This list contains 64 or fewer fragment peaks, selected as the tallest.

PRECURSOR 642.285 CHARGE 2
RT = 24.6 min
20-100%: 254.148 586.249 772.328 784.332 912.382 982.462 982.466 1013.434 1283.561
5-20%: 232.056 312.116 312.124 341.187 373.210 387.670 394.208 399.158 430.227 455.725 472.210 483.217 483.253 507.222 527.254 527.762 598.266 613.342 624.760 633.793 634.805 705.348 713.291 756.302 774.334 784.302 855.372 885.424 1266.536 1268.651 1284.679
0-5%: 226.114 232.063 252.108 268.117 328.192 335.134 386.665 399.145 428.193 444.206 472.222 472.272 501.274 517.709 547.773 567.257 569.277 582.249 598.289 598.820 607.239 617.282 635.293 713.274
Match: DDAPLWNHC(cam)R
Match probability: 99%
PTMs: carbamidomethylation on C9; Chemical formula: C54H78N18O17S; Calculated mass: 1282.5513 Da; Matched intensity: 36%; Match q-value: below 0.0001; Source protein: Tryptophan halogenase (CCNA_00828, A0A0H3C4P5); Taxon: Caulobacter vibrioides; Precursor neutral mass: 1282.555 Da
Assigned peaks:
386.67,y5^2+
399.15,b4
472.21,y3
483.22,y7-NH3^2+
527.25,y8^2+
586.25,y4
772.33,y5
885.42,y6
982.47,y7
1283.56,parent

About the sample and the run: Derived from Caulobacter vibrioides NA1000. Recorded for this sample: strain: NA1000; material: whole cells. The digestion used trypsin. The measurements were made on timsTOF Pro.